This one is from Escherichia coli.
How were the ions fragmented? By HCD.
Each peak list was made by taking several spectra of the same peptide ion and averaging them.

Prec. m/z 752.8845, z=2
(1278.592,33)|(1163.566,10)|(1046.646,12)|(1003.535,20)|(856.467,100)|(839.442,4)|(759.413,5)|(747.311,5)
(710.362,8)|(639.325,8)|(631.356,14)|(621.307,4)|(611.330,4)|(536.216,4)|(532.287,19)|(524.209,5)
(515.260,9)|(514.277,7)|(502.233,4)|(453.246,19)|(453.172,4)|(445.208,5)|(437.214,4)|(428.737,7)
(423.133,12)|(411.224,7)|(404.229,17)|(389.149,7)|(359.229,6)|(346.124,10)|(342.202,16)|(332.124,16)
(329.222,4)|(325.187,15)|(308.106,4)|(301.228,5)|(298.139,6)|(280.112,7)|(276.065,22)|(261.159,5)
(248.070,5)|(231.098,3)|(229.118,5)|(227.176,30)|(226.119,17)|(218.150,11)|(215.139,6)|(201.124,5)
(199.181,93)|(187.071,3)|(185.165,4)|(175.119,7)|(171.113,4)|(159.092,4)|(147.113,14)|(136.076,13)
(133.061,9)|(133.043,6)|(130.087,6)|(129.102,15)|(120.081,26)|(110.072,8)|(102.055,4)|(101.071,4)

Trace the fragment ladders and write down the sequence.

The neutral mass is 1503.754 Da for the 2+ precursor at m/z 752.8845.

y series (read from the C-terminus; start 19.018, water plus a proton):
y1 147.113: +128.095 = K
y2 218.150: +71.037 = A
y3 404.229: +186.079 = W
y4 532.287: +128.058 = Q
y5 631.356: +99.069 = V
y6 759.413: +128.057 = Q
y7 856.467: +97.054 = P
y8 1003.535: +147.068 = F
y? 1163.566: +160.031 = a gap that fits C + G (order open)
y? 1278.592: +115.026 = D
The gap from the last y ion to the whole peptide (MH+) is 226.17, which corresponds to maybe L/I + L/I

Starting from a proton (1.007), the b series reads from the N-terminus:
b2 227.176: +226.169 = maybe L/I + L/I
b3 342.202: +115.026 = D
b? 502.233: +160.031 = a gap that fits C + G (order open)

Putting the steps together: {226.169}D{160.031}FPQVQWAK. This is not a full sequence.

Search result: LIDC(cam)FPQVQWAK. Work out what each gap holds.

Gap 226.169 -> LI (226.168)
Gap 160.031 -> C(cam) (160.031)
The peptide's calculated mass is 1503.754 Da.

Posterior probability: 99%
Peak annotations: 101.07: immonium Q, 120.08: immonium F, 129.10: y1-H2O+, 130.09: y1-NH3+, 133.04: immonium C(cam), 147.11: y1+, 159.09: immonium W, 199.18: a2+, 201.12: y2-NH3+, 218.15: y2+, 226.12: int(PQ), 227.18: b2+, 229.12: int(ID), 248.07: int(DC(cam)-CO), 276.07: int(DC(cam)), 280.11: int(C(cam)F-CO), 308.11: int(C(cam)F), 325.19: int(PQV), 342.20: b3+, 389.15: int(IDC(cam)), 404.23: y3+, 423.13: int(DC(cam)F), 428.74: y7++, 453.25: int(PQVQ), 502.23: b4+, 514.28: y4-H2O+, 515.26: y4-NH3+, 532.29: y4+, 536.22: int(IDC(cam)F), 631.36: y5+, 639.33: int(PQVQW), 710.36: int(PQVQWA), 759.41: y6+, 839.44: y7-NH3+, 856.47: y7+, 1003.54: y8+, 1163.57: y9+, 1278.59: y10+